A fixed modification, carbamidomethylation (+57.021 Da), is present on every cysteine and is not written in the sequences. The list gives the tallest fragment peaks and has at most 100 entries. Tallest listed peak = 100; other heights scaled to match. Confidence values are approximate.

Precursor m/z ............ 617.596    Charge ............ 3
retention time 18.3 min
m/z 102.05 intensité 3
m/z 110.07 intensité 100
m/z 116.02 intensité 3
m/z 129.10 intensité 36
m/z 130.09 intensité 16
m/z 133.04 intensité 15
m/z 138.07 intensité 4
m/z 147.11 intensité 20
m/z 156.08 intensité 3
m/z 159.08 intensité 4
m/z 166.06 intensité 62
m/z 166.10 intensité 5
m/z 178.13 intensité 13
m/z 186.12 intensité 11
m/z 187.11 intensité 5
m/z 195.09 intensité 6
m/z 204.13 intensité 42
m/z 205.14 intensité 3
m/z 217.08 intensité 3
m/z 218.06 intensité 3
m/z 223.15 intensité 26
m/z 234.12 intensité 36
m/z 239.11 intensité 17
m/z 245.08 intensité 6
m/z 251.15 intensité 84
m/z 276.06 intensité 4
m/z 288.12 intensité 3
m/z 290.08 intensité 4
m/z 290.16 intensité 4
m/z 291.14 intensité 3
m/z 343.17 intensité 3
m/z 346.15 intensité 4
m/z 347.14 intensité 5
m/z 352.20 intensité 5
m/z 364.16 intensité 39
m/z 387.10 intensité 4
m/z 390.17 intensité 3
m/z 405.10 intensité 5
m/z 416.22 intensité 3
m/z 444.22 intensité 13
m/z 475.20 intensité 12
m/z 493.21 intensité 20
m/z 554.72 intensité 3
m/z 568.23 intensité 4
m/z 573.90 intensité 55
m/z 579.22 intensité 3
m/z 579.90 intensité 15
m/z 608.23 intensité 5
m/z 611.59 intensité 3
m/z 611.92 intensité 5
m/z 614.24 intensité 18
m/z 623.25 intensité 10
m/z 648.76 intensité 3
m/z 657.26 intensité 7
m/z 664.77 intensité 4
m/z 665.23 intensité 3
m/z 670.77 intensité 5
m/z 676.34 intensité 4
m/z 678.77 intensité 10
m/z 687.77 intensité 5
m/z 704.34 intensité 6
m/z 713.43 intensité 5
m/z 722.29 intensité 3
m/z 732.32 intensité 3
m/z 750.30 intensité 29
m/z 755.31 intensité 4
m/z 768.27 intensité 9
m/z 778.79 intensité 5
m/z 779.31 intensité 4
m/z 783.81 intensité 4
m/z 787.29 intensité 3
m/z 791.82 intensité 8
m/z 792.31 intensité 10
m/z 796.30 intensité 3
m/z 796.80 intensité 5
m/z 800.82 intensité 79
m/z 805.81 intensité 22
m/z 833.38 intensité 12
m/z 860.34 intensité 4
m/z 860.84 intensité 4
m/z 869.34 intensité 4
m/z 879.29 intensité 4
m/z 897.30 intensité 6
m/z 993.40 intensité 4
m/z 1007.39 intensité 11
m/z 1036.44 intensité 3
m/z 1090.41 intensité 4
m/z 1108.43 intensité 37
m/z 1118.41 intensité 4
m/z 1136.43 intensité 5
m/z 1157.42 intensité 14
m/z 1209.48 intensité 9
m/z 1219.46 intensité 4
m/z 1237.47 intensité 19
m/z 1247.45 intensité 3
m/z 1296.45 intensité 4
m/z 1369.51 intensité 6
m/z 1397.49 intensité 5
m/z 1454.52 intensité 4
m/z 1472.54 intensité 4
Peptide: IHTGERPYECDECGK
How sure: secure, 99%
Other possibilities: none
PTMs: only the fixed ones | Molecular formula: C75H115N23O28S2 | Monoisotopic mass: 1849.7723 Da | Cleavages seen: 12 of 14 | Observed mass: 1849.766 Da | Residues whose order the peaks leave open: G4-E5, P7-Y8
Identified fragments: 147.11 is y1, 204.13 is y2, 364.16 is y3, 493.21 is y4, 608.23 is y5, 768.27 is y6, 897.30 is y7, 1157.42 is y9, 579.22 is y9^2, 657.26 is y10^2, 750.30 is y12^2, 800.82 is y13^2, 869.34 is y14^2, 579.90 is y14^3, 251.15 is b2, 352.20 is b3, 129.10 is y1-H2O, 130.09 is y1-NH3, 186.12 is y2-H2O, 187.11 is y2-NH3, 346.15 is y3-H2O, 347.14 is y3-NH3, 475.20 is y4-H2O, 879.29 is y7-H2O, 648.76 is y10-NH3^2, 791.82 is y13-H2O^2, 792.31 is y13-NH3^2, 860.34 is y14-H2O^2, 860.84 is y14-NH3^2, 223.15 is a2, 611.59 is p-H2O^3, 611.92 is p-NH3^3, 159.08 is internal TG, 217.08 is internal DE-CO, 218.06 is internal CG, 239.11 is internal HT, 245.08 is internal DE, 276.06 is internal CD, 288.12 is internal TGE, 290.08 is internal EC, 343.17 is internal GER, 387.10 is internal ECD-H2O, 390.17 is internal PYE, 405.10 is internal ECD, 444.22 is internal TGER, 102.05 is immonium E, 110.07 is immonium H, 133.04 is immonium C(cam), 205.14 is y2 M+1

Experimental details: The sample: run type: standard. Precursor fragmentation: HCD. The peptides are synthetic standards.